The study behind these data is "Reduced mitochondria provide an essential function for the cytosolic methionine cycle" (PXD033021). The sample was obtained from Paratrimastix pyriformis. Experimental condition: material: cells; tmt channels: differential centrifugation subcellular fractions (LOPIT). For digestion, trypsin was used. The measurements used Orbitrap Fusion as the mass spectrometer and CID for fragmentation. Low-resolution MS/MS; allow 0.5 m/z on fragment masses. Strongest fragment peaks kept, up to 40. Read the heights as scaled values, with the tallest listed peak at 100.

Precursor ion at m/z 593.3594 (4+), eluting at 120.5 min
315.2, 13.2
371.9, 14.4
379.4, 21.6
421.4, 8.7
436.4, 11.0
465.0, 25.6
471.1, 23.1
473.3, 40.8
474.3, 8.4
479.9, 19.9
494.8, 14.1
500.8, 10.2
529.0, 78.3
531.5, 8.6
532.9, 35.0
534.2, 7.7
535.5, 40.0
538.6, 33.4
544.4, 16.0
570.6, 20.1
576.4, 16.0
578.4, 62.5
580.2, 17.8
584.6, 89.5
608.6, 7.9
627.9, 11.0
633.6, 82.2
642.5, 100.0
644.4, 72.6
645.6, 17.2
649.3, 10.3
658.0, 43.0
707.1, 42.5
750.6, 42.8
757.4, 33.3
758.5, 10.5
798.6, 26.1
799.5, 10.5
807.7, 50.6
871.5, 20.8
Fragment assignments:
* 473.3 = y2
* 371.9 = y4^2
* 421.4 = y5^2
* 465.0 = y6^2
* 529.0 = y7^2
* 578.4 = y8^2
* 642.5 = y9^2
* 707.1 = y10^2
* 750.6 = y11^2
* 500.8 = y11^3
* 807.7 = y12^2
* 538.6 = y12^3
* 531.5 = b3
* 644.4 = b4
* 757.4 = b5
* 544.4 = b8^2
* 658.0 = b10^2
* 535.5 = b8-H2O^2
* 315.2 = a1 or y3^2
* 871.5 = b6 or b14^2
* 474.3 = y2 M+1
* 758.5 = b5 M+1
Peptide call: (tmt)-ITSIINSEQVQSVLRPK(tmt)
Probability: 99%
Mods: a TMT 6/10/11-plex tag on the N-terminus and a TMT 6/10/11-plex tag on K17 | Formula: C99[13C]8H186N26[15N]2O31 | Monoisotopic mass: 2369.4048 Da | Error: +1.6 ppm | Intensity explained: 64% | Source protein: 60S ribosomal protein L4-B (PAPYR_3199, A0ABQ8UQ40) | Residues whose order the peaks leave open: I1-S3, L14-R15, P16-K17